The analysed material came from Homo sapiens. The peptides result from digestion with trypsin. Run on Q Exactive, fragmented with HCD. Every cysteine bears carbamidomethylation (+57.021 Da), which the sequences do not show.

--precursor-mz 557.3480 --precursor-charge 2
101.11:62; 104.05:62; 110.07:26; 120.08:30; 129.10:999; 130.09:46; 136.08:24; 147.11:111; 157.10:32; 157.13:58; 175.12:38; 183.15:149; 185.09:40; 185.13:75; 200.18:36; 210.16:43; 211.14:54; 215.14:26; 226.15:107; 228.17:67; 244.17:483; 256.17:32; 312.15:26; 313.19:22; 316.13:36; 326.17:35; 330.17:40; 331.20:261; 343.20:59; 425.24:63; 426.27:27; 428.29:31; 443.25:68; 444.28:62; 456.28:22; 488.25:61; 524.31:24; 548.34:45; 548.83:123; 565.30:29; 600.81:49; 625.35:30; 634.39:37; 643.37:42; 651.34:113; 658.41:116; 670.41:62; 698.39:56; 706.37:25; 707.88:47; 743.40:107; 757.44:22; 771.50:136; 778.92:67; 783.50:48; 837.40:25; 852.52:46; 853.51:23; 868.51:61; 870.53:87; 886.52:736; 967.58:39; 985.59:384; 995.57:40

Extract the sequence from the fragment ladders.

With m/z 557.3480 and charge 2+, the precursor has a neutral mass of 1112.681 Da.

From a start of water plus a proton (19.018), the y ions read from the C-terminal end:
y1 147.11: +128.09 = K
y2 244.17: +97.06 = P
y3 331.20: +87.03 = S
y4 444.28: +113.08 = L/I
y6 658.41: +214.13 = a gap, perhaps L/I + T
y7 771.50: +113.09 = L/I
y8 886.52: +115.02 = D
y9 985.59: +99.07 = V
Gap between the last y ion and the whole peptide (MH+): 128.10 = K

b series read N-terminus first; origin at a proton (1.007):
b2 228.17: +227.16 = a gap, perhaps K + V
b3 343.20: +115.03 = D
b4 456.28: +113.08 = L/I
b6 670.41: +214.13 = a gap, perhaps L/I + T
b7 783.50: +113.09 = L/I
b8 870.53: +87.03 = S
b9 967.58: +97.05 = P
MH+ - H2O - last b ion: 128.10 = K

So far the sequence reads KVDL[gap 214.13]LSPK, with masses in place of the unread parts. L is written for L/I.

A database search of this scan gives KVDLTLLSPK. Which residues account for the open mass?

214.13: TL, 214.132 by calculation
Its calculated mass is 1112.681 Da, and the precursor gives 1112.681.

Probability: 99%
Fragment assignments: 147.11 y1+ | 244.17 y2+ | 331.20 y3+ | 444.28 y4+ | 658.41 y6+ | 771.50 y7+ | 886.52 y8+ | 985.59 y9+ | 228.17 b2+ | 343.20 b3+ | 456.28 b4+ | 670.41 b6+ | 783.50 b7+ | 870.53 b8+ | 967.58 b9+ | 129.10 y1-H2O+ | 130.09 y1-NH3+ | 226.15 y2-H2O+ | 313.19 y3-H2O+ | 426.27 y4-H2O+ | 868.51 y8-H2O+ | 210.16 b2-H2O+ | 211.14 b2-NH3+ | 326.17 b3-NH3+ | 852.52 b8-H2O+ | 853.51 b8-NH3+ | 101.11 a1+ | 200.18 a2+ | 428.29 a4+ | 548.34 prec-H2O++ | 548.83 prec-NH3++ | 157.10 int(SP-CO) | 185.09 int(SP) | 215.14 int(LT) | 312.15 int(DLT-H2O) | 330.17 int(DLT) | 443.25 int(DLTL)